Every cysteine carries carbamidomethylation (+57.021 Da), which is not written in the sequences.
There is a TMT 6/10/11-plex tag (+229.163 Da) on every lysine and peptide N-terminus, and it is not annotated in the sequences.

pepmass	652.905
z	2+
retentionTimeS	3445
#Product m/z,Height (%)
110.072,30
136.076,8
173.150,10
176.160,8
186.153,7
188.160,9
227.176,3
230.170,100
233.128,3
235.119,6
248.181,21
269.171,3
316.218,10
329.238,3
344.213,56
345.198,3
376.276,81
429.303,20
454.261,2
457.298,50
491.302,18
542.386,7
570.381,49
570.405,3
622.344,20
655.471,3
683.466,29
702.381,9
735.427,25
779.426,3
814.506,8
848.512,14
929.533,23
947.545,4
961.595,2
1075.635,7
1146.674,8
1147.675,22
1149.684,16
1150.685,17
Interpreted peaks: 376.276 [y1] | 491.302 [y2] | 622.344 [y3] | 735.427 [y4] | 848.512 [y5] | 961.595 [y6] | 344.213 [b1] | 457.298 [b2] | 570.381 [b3] | 683.466 [b4] | 814.506 [b5] | 929.533 [b6] | 316.218 [a1] | 429.303 [a2] | 542.386 [a3] | 655.471 [a4] | 227.176 [int LL] | 230.170 [cleaved tag]
Candidates:
#1 NLLLMDK	99%
Chemical formula: C53[13C]8H107N11[15N]2O15S | Calculated monoisotopic mass: 1303.7939 Da | Share of listed intensity explained: 72% | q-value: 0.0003 | Protein match: Ryanodine receptor 2 (Ryr2, E9Q401) | Order not shown by the fragments: none

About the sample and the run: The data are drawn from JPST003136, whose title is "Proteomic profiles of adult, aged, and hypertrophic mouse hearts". Sample organism: Mus musculus. Sample details: strain: C57BL/6J; material: heart left ventricle. The proteins underwent trypsin digestion. Acquisition details: instrument Q Exactive, fragmentation HCD.